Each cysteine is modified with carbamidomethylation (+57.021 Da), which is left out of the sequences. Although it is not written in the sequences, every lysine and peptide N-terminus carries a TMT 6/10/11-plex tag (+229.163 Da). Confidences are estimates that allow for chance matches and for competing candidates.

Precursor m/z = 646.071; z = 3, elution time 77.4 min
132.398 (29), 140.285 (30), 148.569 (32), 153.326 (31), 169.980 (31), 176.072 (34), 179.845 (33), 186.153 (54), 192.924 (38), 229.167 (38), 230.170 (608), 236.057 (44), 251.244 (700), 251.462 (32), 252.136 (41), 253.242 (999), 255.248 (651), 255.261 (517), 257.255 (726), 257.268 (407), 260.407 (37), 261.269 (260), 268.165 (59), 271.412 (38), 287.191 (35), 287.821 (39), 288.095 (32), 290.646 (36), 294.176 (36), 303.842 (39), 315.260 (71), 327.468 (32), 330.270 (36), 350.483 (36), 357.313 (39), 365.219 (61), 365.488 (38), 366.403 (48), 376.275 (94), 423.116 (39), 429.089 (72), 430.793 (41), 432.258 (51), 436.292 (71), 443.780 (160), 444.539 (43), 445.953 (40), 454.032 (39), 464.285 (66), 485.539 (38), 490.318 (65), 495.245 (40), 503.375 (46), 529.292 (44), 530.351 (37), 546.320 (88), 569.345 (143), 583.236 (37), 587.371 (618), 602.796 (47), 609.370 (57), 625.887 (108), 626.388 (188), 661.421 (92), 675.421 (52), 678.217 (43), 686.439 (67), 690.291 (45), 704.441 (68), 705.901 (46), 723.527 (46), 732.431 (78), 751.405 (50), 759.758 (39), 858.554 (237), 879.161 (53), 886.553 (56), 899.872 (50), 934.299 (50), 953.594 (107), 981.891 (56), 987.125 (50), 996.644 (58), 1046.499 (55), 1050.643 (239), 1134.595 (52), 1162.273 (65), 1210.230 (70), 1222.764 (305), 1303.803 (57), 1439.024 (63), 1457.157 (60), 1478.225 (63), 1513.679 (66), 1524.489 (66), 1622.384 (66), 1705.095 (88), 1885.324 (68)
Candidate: GAGNKPPGLVPNK, confident
Calculated monoisotopic mass: 1935.1874 Da
Matched intensity: 24%
Cleavages seen: 9 of 12
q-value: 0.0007
Species: Cyprinodon variegatus
Precursor neutral mass: 1935.191 Da
Residues the ladder does not order: A2-N4, P7-G8
Fragment matches:
* 587.37 = y(3)
* 230.17 = cleaved tag
* 1050.64 = y(8)
* 858.55 = a(5)
* 443.78 = b(5)^2
* 569.35 = b(8)^2
* 625.89 = b(9)^2
* 953.59 = y(7)
* 376.28 = y(1)
* 686.44 = y(4)
* 490.32 = y(2)
* 886.55 = b(5)
* 675.42 = b(10)^2
* 529.29 = b(4)
* 287.19 = b(1)

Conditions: This one is from Cyprinodon variegatus. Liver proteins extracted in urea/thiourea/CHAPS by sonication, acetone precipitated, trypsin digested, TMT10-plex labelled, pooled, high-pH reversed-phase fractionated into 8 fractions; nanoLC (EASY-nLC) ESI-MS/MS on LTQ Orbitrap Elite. The sample: run type: fraction series; material: liver; sex: male; TMT mix: 5 ethinyl estradiol 100 ng/L pools and 5 solvent control (DMSO) pools; time: 7 days exposure. Proteins were subjected to digestion with trypsin. Acquired on LTQ Orbitrap Elite.